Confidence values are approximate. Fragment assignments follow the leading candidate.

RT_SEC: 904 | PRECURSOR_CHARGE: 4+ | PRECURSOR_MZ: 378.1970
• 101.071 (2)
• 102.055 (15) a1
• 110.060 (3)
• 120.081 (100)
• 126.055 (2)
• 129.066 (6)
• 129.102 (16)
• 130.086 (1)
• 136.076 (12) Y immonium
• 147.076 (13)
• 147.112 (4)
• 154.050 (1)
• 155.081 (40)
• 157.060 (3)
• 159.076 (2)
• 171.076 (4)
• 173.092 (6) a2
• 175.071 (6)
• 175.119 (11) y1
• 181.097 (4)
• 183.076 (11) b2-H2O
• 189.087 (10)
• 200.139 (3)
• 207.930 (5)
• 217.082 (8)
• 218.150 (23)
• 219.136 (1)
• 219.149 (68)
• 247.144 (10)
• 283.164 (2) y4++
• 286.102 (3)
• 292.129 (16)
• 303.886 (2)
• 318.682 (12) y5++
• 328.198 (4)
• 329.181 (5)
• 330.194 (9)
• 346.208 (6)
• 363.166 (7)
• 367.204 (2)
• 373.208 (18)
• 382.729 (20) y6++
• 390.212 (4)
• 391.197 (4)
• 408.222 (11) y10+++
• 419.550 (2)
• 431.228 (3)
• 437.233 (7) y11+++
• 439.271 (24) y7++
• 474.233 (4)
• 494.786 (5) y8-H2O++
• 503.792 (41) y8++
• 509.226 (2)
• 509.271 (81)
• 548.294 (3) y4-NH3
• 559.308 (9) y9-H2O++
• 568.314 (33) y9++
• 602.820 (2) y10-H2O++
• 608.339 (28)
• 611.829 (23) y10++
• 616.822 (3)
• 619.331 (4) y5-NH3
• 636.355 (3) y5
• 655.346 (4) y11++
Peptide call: EASSEELKAAYRR - 99%
Modifications: none
Chemical formula: C63H104N20O23
Theoretical neutral mass: 1508.7583 Da
Error: +0.4 ppm
Intensity explained: 32%
Backbone bonds with an ion: 9 of 12
Species: Homo sapiens
Stretches of unproven order: E1-A2, A10-R12

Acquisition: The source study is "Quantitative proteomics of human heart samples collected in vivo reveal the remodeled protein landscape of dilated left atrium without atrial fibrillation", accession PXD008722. The sample material stems from Homo sapiens. The sample: material: right atrium biopsy; clinical group: mitral valve regurgitation; fraction: 6. Proteolysis was carried out with trypsin. Fragmentation: HCD; instrument: Q Exactive.